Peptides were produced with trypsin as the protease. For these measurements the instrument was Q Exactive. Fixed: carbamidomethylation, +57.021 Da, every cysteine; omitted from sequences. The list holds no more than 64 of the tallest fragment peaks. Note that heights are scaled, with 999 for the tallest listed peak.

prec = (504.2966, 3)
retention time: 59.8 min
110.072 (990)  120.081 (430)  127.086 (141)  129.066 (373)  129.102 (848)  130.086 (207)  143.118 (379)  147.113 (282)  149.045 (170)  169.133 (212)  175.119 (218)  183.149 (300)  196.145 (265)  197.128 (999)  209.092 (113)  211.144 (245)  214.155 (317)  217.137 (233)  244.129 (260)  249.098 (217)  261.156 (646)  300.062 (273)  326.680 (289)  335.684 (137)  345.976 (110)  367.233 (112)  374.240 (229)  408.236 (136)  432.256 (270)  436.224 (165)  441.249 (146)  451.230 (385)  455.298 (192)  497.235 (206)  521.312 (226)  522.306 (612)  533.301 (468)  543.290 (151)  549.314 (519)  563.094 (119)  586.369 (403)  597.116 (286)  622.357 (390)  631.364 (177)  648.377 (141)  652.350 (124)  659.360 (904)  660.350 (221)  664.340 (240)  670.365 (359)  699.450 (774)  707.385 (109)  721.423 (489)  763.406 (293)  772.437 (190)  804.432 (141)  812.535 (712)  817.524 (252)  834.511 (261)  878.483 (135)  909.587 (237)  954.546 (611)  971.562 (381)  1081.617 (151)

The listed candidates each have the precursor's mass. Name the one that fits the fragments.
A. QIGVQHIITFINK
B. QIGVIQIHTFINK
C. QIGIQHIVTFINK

Candidate C.

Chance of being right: 99%
Peak identities:
147.11 → y1
261.16 → y2
374.24 → y3
521.31 → y4
622.36 → y5
721.42 → y6
834.51 → y7
971.56 → y8
129.10 → y1-18
130.09 → y1-17
244.13 → y2-17
954.55 → y8-17
1081.62 → y9-18
522.31 → b5-18
659.36 → b6-18
660.35 → b6-17
214.16 → a2
110.07 → Imm-H
120.08 → Imm-F
Probably co-isolated: VPLINALIR [z=2] - y1 175.12, b2 197.13, y5 586.37, y6 699.45, y7 812.54, y8 909.59